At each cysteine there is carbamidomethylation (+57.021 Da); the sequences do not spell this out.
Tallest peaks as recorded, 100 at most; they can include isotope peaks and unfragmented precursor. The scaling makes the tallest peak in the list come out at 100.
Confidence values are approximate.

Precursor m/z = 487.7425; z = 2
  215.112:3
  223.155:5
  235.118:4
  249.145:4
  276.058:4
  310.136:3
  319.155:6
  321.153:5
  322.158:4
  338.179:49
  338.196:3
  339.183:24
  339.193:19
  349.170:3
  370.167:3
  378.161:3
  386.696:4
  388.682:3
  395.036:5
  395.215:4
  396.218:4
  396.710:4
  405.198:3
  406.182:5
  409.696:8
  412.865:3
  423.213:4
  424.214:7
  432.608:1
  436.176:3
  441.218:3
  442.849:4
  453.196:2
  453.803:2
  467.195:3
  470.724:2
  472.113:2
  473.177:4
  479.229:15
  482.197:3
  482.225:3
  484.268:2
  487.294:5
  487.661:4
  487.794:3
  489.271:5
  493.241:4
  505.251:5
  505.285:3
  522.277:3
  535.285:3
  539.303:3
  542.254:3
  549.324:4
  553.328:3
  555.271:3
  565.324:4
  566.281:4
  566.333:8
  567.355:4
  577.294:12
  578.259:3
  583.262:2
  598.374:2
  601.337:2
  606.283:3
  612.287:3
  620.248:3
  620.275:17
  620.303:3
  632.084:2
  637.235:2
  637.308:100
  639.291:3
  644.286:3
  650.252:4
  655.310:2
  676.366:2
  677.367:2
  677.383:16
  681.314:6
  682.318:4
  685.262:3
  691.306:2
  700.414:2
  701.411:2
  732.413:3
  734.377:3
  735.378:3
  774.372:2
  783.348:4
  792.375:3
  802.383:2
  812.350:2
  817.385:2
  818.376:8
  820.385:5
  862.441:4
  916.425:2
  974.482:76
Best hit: RHEVDYR
Conf.: high, 99%
Other candidates: none in contention
Calculated monoisotopic mass: 973.4730 Da
Precursor mass error: -2.6 ppm
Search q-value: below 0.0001
Neutral mass: 973.470 Da
Ions assigned: 338.18 [y2], 681.31 [y5], 818.38 [y6], 409.70 [y6 2+], 423.21 [b3], 522.28 [b4], 637.31 [b5], 319.16 [b5 2+], 321.15 [y2-NH3], 436.18 [y3-NH3], 405.20 [b3-H2O], 406.18 [b3-NH3], 505.25 [b4-NH3], 620.28 [b5-NH3], 783.35 [b6-NH3], 395.22 [a3], 479.23 [prec-NH3 2+], 974.48 [prec], 339.18 [y2 isotope], 682.32 [y5 isotope]

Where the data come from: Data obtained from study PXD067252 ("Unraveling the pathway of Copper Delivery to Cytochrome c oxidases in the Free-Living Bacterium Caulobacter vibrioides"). Material from Caulobacter vibrioides NA1000 was analysed. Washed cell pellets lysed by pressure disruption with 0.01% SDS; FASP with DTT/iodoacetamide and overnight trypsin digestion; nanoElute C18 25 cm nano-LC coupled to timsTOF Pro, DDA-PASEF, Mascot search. The peptides come from proteins digested with trypsin. Acquired on timsTOF Pro.